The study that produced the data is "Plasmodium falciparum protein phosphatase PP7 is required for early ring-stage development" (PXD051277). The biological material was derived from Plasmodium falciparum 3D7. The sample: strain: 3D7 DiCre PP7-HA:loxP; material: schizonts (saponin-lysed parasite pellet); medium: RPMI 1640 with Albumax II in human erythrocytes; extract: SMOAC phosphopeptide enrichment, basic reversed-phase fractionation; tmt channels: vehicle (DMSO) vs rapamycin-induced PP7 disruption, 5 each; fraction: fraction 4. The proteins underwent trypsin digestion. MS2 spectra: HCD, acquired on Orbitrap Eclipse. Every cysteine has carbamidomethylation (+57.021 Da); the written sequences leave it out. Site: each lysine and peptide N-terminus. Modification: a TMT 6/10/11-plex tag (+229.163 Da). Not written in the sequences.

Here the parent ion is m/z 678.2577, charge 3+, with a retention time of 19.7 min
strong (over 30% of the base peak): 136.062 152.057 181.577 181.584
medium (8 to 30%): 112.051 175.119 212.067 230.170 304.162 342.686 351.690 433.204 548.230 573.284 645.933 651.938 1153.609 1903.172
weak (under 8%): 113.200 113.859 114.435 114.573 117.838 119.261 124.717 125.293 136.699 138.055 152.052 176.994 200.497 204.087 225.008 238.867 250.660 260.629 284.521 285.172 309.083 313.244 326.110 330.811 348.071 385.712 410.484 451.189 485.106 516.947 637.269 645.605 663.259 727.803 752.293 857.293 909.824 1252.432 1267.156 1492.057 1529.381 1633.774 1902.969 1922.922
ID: NRS(+79.97)DNEDDDDDEER
Probability correct: 0.99
PTMs: phosphorylation on S3
Precursor error: +0.9 ppm
Matched intensity: 17%
Cleavages seen: 6 of 13
Source protein: Splicing factor U2AF small subunit, putative (PF3D7_1119300, Q8IIH4)
Position in protein: 238-251
Observed mass: 2031.751 Da
Residues the ladder does not order: N1-R2, S3-D9
Peak assignments: y1 at 175.12 | whole tag at 230.17 | b2^2 at 250.66 | b3-H3PO4^2 at 285.17 | y2 at 304.16 | b4-H3PO4^2 at 342.69 | y3 at 433.20 | y4 at 548.23 | y5 at 663.26